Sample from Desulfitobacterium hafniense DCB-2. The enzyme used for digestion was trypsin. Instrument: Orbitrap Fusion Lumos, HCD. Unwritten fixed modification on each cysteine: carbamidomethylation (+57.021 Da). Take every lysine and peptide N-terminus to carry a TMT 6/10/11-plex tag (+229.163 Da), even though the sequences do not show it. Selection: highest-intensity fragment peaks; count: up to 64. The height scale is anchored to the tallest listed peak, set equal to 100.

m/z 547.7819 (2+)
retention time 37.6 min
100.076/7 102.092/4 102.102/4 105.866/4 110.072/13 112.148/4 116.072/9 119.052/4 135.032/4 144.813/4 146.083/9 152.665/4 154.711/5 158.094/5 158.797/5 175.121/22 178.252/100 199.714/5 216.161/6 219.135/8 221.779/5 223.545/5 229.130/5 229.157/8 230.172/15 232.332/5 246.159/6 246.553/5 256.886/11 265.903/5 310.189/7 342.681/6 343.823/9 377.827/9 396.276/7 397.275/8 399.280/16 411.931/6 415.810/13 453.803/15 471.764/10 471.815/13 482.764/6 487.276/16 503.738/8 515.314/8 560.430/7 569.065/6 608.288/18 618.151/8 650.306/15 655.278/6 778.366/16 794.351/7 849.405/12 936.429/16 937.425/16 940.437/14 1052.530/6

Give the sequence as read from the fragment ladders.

Converting the precursor at m/z 547.7819 (2+) to neutral mass gives 1093.549 Da.

Reading from the C-terminal end, the y series starts at water plus a proton (19.018):
y1 175.121: +156.103 = R
y2 246.159: +71.038 = A
y ion 608.288: +362.129 = residues left unassigned
y ion 794.351: +186.063 = tentatively W, or A + D, or E + G, order unknown
Between the last y ion and the whole peptide (MH+): 300.21 = A with the terminal +229.16

The b ladder begins at 1.007 (a proton) and is read from the N-terminus:
b ion 487.276: +486.269 = tentatively A + W, or E + Q, after taking off the terminal +229.16, order unknown
b ion 650.306: +163.030 = M(+31.99)
b ion 778.366: +128.060 = Q
b ion 849.405: +71.039 = A
Between the last b ion and the whole peptide (MH+ - H2O): 227.14 = tentatively A + R, or L/I + N, or Q + V, order unknown

Sequence with mass gaps: A[186.063 Da]M[+31.9898]QAAR.

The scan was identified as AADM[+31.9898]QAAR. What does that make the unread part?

The gap of 186.063 is AD, calculated 186.064.
Total: 1093.539 Da calculated, 1093.549 Da from the precursor.

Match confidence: very likely
Annotated peaks:
175.121,y1
608.288,y5
487.276,b3
778.366,b5
230.172,tag ion
650.306,b4
849.405,b6
794.351,y7
246.159,y2
229.130,y2-NH3
158.094,y1-NH3